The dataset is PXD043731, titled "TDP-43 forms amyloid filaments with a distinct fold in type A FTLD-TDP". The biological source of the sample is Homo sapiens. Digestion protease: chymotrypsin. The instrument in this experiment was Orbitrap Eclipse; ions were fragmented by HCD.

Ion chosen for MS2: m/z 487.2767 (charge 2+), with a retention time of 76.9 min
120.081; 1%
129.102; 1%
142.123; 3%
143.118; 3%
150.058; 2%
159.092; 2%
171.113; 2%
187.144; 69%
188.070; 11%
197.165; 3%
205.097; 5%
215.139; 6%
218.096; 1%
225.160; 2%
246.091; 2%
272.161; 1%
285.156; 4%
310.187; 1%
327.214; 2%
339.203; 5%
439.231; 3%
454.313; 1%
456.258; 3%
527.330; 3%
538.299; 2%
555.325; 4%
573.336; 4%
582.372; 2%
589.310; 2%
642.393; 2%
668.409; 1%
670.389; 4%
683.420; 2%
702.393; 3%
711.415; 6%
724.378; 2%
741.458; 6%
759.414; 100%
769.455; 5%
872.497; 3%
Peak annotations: int. IG-CO = 143.12, Imm-W = 159.09, int. IG = 171.11, a2 = 187.14, y1 = 205.10, b2 = 215.14, b3 = 272.16, int. GLR = 327.21, int. GLRE = 456.26, y4 = 589.31, a6 = 642.39, b6 = 670.39, y5 = 702.39, a7 = 741.46, y6 = 759.41, b7 = 769.46, y7 = 872.50
Likeliest peptide: TIGLREVW (very strong)
Monoisotopic mass: 972.5393 Da
Precursor error: -0.4 ppm
Explained intensity: 77%
Cleavages seen: 6 of 7
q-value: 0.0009
Measured neutral mass: 972.539 Da
Specificity: one end was not made by the enzyme
Order taken from the database: R5-E6